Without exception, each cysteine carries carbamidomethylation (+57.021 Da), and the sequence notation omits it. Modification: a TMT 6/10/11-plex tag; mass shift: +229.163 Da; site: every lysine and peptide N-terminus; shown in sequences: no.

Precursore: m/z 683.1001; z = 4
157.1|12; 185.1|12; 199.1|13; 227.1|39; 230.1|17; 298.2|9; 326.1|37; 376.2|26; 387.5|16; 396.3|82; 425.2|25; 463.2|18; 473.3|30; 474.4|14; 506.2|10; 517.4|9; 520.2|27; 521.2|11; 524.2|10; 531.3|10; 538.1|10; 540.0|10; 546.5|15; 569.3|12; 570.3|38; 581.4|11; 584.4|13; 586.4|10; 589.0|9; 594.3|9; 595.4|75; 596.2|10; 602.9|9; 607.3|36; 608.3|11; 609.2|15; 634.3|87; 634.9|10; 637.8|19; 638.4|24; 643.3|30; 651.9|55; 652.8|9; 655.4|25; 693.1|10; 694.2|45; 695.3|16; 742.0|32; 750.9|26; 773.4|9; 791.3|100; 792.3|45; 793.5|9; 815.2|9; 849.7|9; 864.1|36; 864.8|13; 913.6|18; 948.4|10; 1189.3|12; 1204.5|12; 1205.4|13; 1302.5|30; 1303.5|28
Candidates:
- DSHS[Phospho]PDLQLPTPEVIPSSGSK, probability 0.90
- DS[Phospho]HSPDLQLPTPEVIPSSGSK, probability 0.10
Localization is not certain.
Monoisotopic mass: 2728.3726 Da | Precursor mass error: -0.5 ppm | Explained intensity: 53% | Order not shown by the fragments: D1-H3, S4-D6, P10-T11, P12-E13
Assignments (top candidate): y1 376.2, y2 463.2, y3 520.2, y4 607.3, y5 694.2, y6 791.3, y6(2+) 396.3, b3 569.3, b6 948.4, b7(2+) 531.3, b8 1189.3, b8(2+) 595.4, b9 1302.5, b9(2+) 651.9, b11(2+) 750.9, b13(2+) 864.1, b14(2+) 913.6, y6-H2O 773.4, b5-H2O 815.2, b9-H3PO4 1204.5, b9-H3PO4(2+) 602.9, y3 M+1 521.2, y4 M+1 608.3, y5 M+1 695.3, y6 M+1 792.3, b9 M+1 1303.5

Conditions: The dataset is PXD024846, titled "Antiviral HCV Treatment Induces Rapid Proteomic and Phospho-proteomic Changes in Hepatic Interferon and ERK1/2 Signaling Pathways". organism=Homo sapiens. Recorded for this sample: material: liver biopsy; clinical group: chronic hepatitis C virus infection; treatment: before and after direct-acting antiviral therapy mixed in TMT plex. Acquired on Orbitrap Fusion. Low-resolution MS/MS; allow 0.5 m/z on fragment masses.